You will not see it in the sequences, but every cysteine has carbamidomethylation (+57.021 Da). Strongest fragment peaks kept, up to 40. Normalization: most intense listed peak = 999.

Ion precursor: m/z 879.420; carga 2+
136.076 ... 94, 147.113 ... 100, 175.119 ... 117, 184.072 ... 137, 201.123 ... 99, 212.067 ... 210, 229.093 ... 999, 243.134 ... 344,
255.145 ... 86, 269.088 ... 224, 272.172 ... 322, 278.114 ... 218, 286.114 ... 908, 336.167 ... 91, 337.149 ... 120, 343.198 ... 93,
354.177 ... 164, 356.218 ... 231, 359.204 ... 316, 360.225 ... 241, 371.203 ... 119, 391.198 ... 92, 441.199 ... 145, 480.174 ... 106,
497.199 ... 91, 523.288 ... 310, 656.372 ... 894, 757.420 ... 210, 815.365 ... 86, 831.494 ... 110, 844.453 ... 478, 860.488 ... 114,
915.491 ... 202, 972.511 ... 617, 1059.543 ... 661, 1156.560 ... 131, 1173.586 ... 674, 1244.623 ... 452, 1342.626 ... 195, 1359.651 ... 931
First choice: NNGIDANSGASTPSLSPR (secure)
Chemical formula: C70H116N24O29; Matched intensity: 75%; Bond coverage: 14 of 17; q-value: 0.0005
Explained peaks: y1 +R 175.119 | y2 +P 272.172 | y3 +S 359.204 | y6 +PSL 656.372 | y7 +T 757.420 | y8 +S 844.453 | y9 +A 915.491 | y10 +G 972.511 | y11 +S 1059.543 | y12 +N 1173.586 | y13 +A 1244.623 | y14 +D 1359.651 | b2 +NN 229.093 | b3 +G 286.114 | y2-NH3 255.145 | y12-NH3 1156.560 | y14-NH3 1342.626 | b2-NH3 212.067 | b3-NH3 269.088 | b5-NH3 497.199 | internal SL 201.123

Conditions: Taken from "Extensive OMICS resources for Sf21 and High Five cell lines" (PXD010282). The study's record names Spodoptera frugiperda and Trichoplusia ni. Sample details: strain: Sf21; material: cells; extract: tryptic peptides, high pH reversed-phase prefractionated; method: MaxQuant Andromeda peak list, HCD FTMS. The proteins had been digested by trypsin. Multiply charged fragments may be listed at their singly charged m/z, since the data were charge-deconvoluted.